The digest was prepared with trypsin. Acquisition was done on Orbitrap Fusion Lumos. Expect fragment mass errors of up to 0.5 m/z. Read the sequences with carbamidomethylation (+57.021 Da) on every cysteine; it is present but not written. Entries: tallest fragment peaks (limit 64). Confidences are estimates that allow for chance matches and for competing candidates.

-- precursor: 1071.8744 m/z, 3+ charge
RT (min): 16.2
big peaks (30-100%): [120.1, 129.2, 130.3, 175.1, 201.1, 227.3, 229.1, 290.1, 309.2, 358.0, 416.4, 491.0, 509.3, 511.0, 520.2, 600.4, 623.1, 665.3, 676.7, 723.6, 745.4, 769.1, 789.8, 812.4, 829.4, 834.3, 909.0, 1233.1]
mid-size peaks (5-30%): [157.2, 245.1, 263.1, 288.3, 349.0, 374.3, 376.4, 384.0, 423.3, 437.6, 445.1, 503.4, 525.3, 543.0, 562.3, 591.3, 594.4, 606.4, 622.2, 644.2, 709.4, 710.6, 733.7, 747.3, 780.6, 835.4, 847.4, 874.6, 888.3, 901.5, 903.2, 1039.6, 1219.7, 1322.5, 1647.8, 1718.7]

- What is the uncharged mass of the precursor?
  In daltons, 3212.601, from (m/z − 1.00728) × 3.

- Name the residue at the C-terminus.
  Arginine, i.e. R.

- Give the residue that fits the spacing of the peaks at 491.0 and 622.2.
  The gap amounts to 131.2; the matching residue is methionine (M) at residue mass 131.0.

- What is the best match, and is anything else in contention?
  {"DLFDMKPFEDALRVPPPPQSVSMAEQLR": "99%"}

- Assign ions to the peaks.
  491.0 b4
229.1 b2
120.1 imm(F)
201.1 a2
175.1 y1
834.3 y7
511.0 y9 2+
829.4 b7-H2O
1233.1 y22 2+
416.4 y3
769.1 y14 2+
789.8 b13 2+ or y21 3+
747.3 y6
594.4 a5
847.4 b7
374.3 y6 2+
888.3 b15 2+
622.2 b5
562.3 b9 2+
835.4 y7 13C
288.3 y2
157.2 y1-H2O

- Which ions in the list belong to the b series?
  b2, b4, b5, b7, b9 and b15.

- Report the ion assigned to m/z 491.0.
  Peak at m/z 491.0, assigned b4: the first 4 residues (DLFD), charge 1+.